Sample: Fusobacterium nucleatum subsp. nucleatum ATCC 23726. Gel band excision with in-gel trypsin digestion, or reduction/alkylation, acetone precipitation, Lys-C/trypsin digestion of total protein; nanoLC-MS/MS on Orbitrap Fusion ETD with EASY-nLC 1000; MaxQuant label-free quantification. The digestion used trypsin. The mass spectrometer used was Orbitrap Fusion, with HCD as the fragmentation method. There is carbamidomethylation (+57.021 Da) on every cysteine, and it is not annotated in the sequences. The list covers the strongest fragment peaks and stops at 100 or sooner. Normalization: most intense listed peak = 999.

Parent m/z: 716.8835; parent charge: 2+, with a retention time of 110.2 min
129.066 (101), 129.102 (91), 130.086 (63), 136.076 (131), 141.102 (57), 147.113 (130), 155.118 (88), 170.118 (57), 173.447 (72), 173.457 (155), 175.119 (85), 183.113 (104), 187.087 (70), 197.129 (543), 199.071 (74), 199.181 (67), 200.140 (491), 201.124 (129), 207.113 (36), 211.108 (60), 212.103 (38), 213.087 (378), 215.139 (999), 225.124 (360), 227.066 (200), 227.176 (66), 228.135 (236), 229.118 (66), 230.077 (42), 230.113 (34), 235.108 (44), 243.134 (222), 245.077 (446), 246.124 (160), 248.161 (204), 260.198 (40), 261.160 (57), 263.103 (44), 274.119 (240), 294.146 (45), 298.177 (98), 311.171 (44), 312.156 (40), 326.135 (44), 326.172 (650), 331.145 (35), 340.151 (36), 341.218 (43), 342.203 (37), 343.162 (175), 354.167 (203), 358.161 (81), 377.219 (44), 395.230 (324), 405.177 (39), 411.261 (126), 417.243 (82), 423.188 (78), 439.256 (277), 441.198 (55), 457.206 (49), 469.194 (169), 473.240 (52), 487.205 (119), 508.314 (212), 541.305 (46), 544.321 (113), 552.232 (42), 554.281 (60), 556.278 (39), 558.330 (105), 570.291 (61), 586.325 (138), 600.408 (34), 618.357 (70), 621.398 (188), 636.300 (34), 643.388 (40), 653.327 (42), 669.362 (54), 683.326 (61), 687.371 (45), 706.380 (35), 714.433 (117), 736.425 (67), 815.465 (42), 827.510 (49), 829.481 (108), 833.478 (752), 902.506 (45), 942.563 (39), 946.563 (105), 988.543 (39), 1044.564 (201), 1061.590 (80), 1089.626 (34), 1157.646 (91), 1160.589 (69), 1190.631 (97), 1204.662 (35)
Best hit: EIEDIPDILFTK
ID confidence: 0.99
Modifications: none; Chemical formula: C66H105N13O22; Monoisotopic mass: 1431.7497 Da; Mass error: +1.9 ppm; Explained intensity: 47%; Backbone bonds with an ion: 10 of 11; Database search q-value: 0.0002; Protein match: Disulfide isomerase (HMPREF0397_0026, D5R9Z1); Measured neutral mass: 1431.752 Da; Order not shown by the fragments: E1-I2
Identified fragments: y1 at 147.11, y2 at 248.16, y3 at 395.23, y4 at 508.31, y5 at 621.40, y6 at 736.43, y7 at 833.48, y7^2+ at 417.24, y8 at 946.56, y9 at 1061.59, y10 at 1190.63, b2 at 243.13, b4 at 487.21, y1-H2O at 129.10, y1-NH3 at 130.09, y3-H2O at 377.22, y7-H2O at 815.47, y9-NH3 at 1044.56, b2-H2O at 225.12, b3-H2O at 354.17, b4-H2O at 469.19, a2 at 215.14, internal-DIP at 326.17, internal-IED-H2O at 340.15, internal-DIL at 342.20, internal-IED at 358.16, internal-IPDI at 439.26, internal-DIPD at 441.20, internal-PDILF at 586.33, internal-PDILFT at 687.37